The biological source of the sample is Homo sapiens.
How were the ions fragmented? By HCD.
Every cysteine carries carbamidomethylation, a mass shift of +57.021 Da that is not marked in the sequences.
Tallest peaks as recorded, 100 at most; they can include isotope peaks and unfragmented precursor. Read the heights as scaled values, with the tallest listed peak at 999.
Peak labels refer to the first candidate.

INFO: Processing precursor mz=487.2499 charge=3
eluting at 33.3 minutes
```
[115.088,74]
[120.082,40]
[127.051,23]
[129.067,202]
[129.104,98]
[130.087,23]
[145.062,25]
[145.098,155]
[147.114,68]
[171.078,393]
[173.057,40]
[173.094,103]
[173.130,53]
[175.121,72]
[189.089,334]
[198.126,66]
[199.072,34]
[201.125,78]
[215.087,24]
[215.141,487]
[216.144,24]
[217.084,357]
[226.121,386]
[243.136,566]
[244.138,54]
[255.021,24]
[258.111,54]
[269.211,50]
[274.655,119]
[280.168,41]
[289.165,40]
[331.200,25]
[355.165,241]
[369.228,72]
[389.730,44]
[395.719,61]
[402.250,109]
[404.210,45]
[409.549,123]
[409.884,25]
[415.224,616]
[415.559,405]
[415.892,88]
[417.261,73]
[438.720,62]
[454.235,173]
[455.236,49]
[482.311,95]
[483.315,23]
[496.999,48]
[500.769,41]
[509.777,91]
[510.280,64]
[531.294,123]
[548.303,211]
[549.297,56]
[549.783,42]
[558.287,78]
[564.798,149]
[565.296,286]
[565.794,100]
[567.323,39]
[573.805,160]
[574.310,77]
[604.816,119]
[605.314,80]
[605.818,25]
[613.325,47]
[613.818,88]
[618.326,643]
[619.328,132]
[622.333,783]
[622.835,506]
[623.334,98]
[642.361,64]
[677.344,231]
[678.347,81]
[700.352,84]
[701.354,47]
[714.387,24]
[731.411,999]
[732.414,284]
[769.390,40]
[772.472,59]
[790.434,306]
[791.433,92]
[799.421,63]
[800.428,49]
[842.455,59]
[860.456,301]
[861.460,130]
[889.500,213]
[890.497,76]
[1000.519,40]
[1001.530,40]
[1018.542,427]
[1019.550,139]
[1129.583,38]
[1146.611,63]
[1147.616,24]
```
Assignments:
147.114  y1
417.261  y3
548.303  y4
274.655  y4²⁺
677.344  y5
790.434  y6
395.719  y6²⁺
889.500  y7
1018.542  y8
509.777  y8²⁺
1146.611  y9
573.805  y9²⁺
622.333  y10²⁺
415.224  y10³⁺
217.084  b2
129.104  y1-H2O
130.087  y1-NH3
500.769  y8-H2O²⁺
1129.583  y9-NH3
564.798  y9-H2O²⁺
565.296  y9-NH3²⁺
613.325  y10-H2O²⁺
613.818  y10-NH3²⁺
199.072  b2-H2O
189.089  a2
355.165  int. PQE
454.235  int. PQEV
567.323  int. PQEVL
415.559  y10³⁺ M+1
415.892  y10³⁺ M+2
455.236  int. PQEV M+1
510.280  y8²⁺ M+1
565.794  y9-NH3²⁺ M+1
574.310  y9²⁺ M+1
622.835  y10²⁺ M+1
623.334  y10²⁺ M+2
678.347  y5 M+1
791.433  y6 M+1
890.497  y7 M+1
1019.550  y8 M+1
1147.616  y9 M+1
Sequence: TDPQEVLEMRNK (very high, 99%)
Calculated monoisotopic mass: 1458.7137 Da; Precursor error: +9.7 ppm; Source protein: Beta-adducin (ADD2, P35612); Location: 490-501; Taxon: Homo sapiens; Residues the ladder does not order: T1-D2, R10-N11